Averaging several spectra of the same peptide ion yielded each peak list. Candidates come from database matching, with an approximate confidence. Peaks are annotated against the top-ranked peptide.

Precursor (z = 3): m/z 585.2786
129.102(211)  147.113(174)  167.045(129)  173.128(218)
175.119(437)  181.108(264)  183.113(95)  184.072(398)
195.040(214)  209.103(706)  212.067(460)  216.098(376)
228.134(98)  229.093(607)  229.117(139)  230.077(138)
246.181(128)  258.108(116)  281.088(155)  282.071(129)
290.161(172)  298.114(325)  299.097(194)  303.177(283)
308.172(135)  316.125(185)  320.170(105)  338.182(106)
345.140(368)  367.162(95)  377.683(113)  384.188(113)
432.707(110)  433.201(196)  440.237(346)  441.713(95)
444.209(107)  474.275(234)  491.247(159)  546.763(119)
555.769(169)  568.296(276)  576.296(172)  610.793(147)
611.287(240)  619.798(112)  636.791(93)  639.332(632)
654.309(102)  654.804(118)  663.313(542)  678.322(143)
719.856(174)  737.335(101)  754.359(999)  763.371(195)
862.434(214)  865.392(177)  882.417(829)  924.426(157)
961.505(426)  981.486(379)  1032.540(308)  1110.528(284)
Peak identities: 175.119 [y1 +R], 303.177 [y2 +Q], 440.237 [y3 +H], 568.296 [y4 +Q], 639.332 [y5 +A], 320.170 [y5^2+], 754.359 [y6 +N(+0.98)], 377.683 [y6^2+], 882.417 [y7 +Q], 441.713 [y7^2+], 981.486 [y8 +V], 491.247 [y8^2+], 1110.528 [y9 +E], 555.769 [y9^2+], 619.798 [y10^2+ +Q], 663.313 [y11^2+ +S], 719.856 [y12^2+ +L], 763.371 [y13^2+ +S], 229.093 [b2 +NN], 316.125 [b3 +S], 737.335 [y6-17], 865.392 [y7-17], 433.201 [y7-17^2+], 546.763 [y9-18^2+], 610.793 [y10-18^2+], 611.287 [y10-17^2+], 654.309 [y11-18^2+], 654.804 [y11-17^2+], 212.067 [b2-17], 298.114 [b3-18], 299.097 [b3-17], 216.098 [internal SQ], 228.134 [internal VQ], 229.117 [internal EV], 258.108 [internal QE], 345.140 [internal SQE], 444.209 [internal SQEV]
Assignment: NNSLSQEVQN(+0.98)AQHQR, 99%
Modified residues: deamidation on N10; Chemical formula: C69H112N26O28; Share of listed intensity explained: 65%; Bonds covered: 13 of 14; Protein: Cell division protein ZapB (zapB, P0AF36); Position in protein: 36-50; Taxon: Escherichia coli

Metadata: The biological material was derived from Escherichia coli. Ion dissociation was performed by HCD.